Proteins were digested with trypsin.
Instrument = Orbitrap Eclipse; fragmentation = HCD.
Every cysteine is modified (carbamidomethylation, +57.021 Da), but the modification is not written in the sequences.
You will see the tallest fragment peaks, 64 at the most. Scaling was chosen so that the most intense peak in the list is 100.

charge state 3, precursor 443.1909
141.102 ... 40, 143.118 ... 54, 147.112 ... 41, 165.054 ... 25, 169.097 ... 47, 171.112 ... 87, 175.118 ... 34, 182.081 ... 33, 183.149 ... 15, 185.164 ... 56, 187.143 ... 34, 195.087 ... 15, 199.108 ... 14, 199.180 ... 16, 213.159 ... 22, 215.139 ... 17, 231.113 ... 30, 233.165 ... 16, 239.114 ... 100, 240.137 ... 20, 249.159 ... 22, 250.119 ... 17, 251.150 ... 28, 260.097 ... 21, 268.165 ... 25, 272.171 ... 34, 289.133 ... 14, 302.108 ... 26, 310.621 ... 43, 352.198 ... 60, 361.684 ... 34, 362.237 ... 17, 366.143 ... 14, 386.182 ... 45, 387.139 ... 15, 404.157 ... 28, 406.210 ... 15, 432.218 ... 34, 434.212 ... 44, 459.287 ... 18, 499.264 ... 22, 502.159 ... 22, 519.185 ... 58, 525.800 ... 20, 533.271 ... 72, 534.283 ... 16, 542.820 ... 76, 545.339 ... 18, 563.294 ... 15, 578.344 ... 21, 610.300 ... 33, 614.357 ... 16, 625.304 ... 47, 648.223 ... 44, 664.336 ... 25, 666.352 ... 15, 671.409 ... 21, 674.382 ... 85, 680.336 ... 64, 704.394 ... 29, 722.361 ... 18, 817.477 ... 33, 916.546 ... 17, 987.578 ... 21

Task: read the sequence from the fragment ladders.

The uncharged mass of the precursor at m/z 443.1909 (3+) is 1326.551 Da.

Reading from the C-terminal end, the y series starts at water plus a proton (19.018):
y1 182.081: +163.063 = Y
y3 432.218: +250.137 = a gap that could be H + L/I
y4 533.271: +101.053 = T
y5 680.336: +147.065 = F
Going from the last y ion to the whole peptide (MH+): 647.22 = a gap that this step does not resolve

In the b series, reading runs from the N-terminus and begins at a proton (1.007):
b2 289.133: +288.126 = a gap that could be C(+57.02) + K
b3 404.157: +115.024 = D
b4 519.185: +115.028 = D
b5 648.223: +129.038 = E

The steps fix <gap 288.126>DDEFT<gap 250.137>Y, where a mass stands for residues that they leave open.

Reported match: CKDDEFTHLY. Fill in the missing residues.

C[Carbamidomethyl]K accounts for the 288.126 gap (calc. 288.126).
HL accounts for the 250.137 gap (calc. 250.143).
Total: 1326.555 Da calculated, 1326.551 Da from the precursor.

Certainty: very strong, 99%
Peak assignments: 182.081 is y1; 260.097 is b4²⁺; 289.133 is b2; 387.139 is b3-NH3; 404.157 is b3; 432.218 is y3; 502.159 is b4-NH3; 519.185 is b4; 533.271 is y4; 648.223 is b5; 680.336 is y5